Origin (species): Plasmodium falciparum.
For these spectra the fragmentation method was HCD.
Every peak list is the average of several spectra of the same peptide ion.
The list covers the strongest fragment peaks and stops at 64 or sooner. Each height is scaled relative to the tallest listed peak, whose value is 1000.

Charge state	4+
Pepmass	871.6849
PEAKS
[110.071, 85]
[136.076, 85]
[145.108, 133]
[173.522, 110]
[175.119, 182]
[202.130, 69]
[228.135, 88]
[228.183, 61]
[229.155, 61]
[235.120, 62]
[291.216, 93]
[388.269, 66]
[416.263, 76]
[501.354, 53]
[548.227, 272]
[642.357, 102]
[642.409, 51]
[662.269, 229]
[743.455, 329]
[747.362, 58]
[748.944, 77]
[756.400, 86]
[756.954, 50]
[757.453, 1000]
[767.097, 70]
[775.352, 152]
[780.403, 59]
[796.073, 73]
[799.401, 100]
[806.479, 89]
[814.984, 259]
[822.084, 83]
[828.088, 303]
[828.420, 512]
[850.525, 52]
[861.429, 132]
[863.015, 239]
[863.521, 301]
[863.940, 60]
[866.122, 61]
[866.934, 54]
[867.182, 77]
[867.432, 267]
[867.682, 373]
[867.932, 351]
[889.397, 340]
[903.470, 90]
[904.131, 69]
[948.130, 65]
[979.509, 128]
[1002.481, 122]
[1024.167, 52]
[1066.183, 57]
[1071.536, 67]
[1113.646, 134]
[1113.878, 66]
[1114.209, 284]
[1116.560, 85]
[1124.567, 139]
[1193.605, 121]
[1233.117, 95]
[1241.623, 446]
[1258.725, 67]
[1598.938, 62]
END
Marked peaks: y1 +R 175.119, y3 +QL 416.263, y5 +PE 642.357, y6 +N 756.400, y7 +F 903.470, y18 2+ 1124.567, y20 2+ +PH 1241.623, y20 3+ 828.088, y25 3+ 979.509, b1 +[iTRAQ4plex]-G 202.130, b4 +AC[Carbamidomethyl]D 548.227, b6 +GG 662.269, b7 +L 775.352, b8 +N 889.397, b9 +I 1002.481, b24 3+ 948.130, b27 3+ +PEQ 1066.183, y20-NH3 2+ 1233.117, a7 747.362, precursor-H2O 4+ 867.182, precursor-NH3 4+ 867.432, internal-GGL 228.135, imm H 110.071, intact tag 145.108, y20 3+ 13C 828.420, precursor-NH3 4+ 13C 867.682, precursor-NH3 4+ 13C2 867.932
Sequence: [iTRAQ4plex]-GAC[Carbamidomethyl]DGGLNIPHGNNRFPGSK[iTRAQ4plex]NEFNPEQLR 90%
Modifications: an iTRAQ 4-plex tag on the N-terminus, carbamidomethylation on C3 and an iTRAQ 4-plex tag on K20
Chemical formula: C143[13C]6H231N47[15N]2O46S
Residues the ladder does not order: A2-D4, P10-H11, G12-E22, P25-E26